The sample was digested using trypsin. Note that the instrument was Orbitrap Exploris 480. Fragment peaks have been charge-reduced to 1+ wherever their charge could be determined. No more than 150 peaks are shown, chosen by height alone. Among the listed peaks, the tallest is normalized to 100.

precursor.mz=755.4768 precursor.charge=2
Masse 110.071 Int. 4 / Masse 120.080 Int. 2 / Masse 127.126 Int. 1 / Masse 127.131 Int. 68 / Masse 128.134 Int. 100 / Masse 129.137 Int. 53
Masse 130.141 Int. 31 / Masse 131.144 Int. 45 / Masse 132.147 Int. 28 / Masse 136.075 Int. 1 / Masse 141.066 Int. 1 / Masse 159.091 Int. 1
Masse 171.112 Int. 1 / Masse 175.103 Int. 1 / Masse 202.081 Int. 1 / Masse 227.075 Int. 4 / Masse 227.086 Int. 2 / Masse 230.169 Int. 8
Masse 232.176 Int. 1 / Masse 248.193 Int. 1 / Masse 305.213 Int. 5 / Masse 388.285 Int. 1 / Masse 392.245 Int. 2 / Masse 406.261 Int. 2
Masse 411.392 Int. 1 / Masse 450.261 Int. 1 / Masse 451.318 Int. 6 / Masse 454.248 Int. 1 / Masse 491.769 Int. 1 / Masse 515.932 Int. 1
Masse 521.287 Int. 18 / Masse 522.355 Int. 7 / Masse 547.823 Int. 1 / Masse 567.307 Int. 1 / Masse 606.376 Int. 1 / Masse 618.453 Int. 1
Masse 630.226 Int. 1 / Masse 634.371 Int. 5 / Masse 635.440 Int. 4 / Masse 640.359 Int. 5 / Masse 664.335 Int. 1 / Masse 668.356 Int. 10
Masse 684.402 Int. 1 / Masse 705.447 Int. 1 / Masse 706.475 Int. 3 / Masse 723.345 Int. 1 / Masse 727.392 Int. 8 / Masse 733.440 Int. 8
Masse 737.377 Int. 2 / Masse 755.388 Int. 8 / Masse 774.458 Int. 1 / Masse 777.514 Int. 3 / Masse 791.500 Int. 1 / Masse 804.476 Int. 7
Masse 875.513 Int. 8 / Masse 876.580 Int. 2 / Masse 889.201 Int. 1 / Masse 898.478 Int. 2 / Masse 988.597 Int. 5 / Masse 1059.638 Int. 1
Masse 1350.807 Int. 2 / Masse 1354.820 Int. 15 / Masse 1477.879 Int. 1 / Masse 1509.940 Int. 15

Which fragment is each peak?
[(451.318, "y1"), (522.355, "y2"), (635.440, "y3"), (706.475, "y4"), (777.514, "y5"), (876.580, "y6"), (392.245, "b1"), (521.287, "b2"), (634.371, "b3"), (733.440, "b4"), (804.476, "b5"), (875.513, "b6"), (988.597, "b7"), (1059.638, "b8"), (606.376, "a3"), (705.447, "a4"), (1509.940, "prec"), (171.112, "int VA"), (305.213, "intact tag"), (127.126, "reporter"), (127.131, "reporter"), (128.134, "reporter"), (129.137, "reporter"), (130.141, "reporter"), (131.144, "reporter"), (132.147, "reporter")]

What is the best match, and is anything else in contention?
#1 [+304.2071]-SELVAAIAK[+304.2071]: very high

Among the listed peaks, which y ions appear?
y1, y2, y3, y4, y5 and y6.

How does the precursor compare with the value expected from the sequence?
The computed m/z is 755.4784; the error is therefore -2.2 ppm.